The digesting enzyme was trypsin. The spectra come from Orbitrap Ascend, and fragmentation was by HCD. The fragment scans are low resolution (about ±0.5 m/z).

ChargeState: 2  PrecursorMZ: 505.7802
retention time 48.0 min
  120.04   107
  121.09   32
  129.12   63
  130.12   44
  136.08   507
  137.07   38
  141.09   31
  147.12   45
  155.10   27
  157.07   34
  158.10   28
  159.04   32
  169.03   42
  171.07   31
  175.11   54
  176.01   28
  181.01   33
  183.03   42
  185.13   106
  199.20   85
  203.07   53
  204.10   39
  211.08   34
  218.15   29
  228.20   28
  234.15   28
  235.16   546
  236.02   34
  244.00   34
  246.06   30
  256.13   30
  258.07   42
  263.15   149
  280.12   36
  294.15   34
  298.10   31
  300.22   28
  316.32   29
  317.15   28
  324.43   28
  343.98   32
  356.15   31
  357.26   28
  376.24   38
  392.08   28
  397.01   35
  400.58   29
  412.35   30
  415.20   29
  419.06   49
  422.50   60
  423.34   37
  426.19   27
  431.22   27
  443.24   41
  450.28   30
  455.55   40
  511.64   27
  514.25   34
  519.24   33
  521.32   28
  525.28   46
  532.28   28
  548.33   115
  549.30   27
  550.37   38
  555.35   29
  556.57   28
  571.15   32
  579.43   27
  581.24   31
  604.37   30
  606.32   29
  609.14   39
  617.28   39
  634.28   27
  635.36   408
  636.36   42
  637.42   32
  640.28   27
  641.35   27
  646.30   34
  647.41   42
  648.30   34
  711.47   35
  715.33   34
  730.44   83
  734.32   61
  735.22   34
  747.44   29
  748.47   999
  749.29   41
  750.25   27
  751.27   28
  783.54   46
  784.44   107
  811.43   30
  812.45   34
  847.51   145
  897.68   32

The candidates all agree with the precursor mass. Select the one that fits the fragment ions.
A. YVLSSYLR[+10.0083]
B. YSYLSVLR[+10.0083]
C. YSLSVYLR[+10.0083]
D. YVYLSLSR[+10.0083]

A, YVLSSYLR[+10.0083]. Counting the matched b and y ions gives 9 for A, 4 for B, 6 for C and 5 for D.

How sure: 99%
Ion assignments:
y6 748.47
a2 235.16
y5 635.36
b2 263.15
y7 847.51
y4 548.33
y1 185.13
y6-H2O 730.44
y5 isotope 636.36
y6 isotope 749.29
y3-H2O 443.24
b5 550.37
b3 376.24
b5-H2O 532.28
y4 isotope 549.30